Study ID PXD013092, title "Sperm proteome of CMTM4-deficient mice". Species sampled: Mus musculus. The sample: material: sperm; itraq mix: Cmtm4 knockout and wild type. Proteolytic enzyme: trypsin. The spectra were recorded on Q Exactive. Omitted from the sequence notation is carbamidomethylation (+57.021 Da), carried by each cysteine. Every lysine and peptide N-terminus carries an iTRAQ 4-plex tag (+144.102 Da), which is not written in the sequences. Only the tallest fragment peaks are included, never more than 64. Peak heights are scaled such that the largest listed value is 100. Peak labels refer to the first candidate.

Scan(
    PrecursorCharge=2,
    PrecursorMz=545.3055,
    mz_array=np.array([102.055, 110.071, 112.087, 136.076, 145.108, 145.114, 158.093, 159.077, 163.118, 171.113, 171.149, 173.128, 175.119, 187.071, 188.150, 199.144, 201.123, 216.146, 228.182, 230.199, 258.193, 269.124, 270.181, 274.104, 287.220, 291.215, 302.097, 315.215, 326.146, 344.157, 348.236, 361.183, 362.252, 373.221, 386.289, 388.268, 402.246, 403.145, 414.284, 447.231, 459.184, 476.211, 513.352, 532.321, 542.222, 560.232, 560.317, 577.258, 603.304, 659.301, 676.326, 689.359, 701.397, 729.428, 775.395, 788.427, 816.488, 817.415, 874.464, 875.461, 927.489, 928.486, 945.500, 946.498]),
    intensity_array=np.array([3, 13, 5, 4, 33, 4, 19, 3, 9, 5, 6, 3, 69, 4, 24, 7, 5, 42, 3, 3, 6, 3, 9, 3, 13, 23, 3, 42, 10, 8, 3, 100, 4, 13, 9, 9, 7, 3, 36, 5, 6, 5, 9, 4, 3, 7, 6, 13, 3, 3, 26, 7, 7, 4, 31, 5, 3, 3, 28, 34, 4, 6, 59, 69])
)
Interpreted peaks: 102.055: imm E, 112.087: imm R-17, 145.108: intact tag, 158.093: y1-17, 159.077: int GE-28, 171.149: int VV-28, 173.128: int VT-28, 175.119: y1, 187.071: int GE, 188.150: a1, 199.144: int VV, 201.123: int VT, 216.146: b1, 274.104: int TDG, 287.220: a2, 302.097: int DGE, 315.215: b2, 344.157: y3-17, 361.183: y3, 386.289: a3, 403.145: int TDGE, 414.284: b3, 459.184: y4-17, 476.211: y4, 513.352: b4, 560.232: y5-17, 577.258: y5, 659.301: y6-17, 676.326: y6, 729.428: b6, 775.395: y7, 874.464: y8
Putative peptide: AVVVTDGER
Match probability: 99%
Error: +1.5 ppm; Explained intensity: 62%; Bonds covered: 7 of 8; Precursor neutral mass: 1088.596 Da; Order taken from the database: G7-E8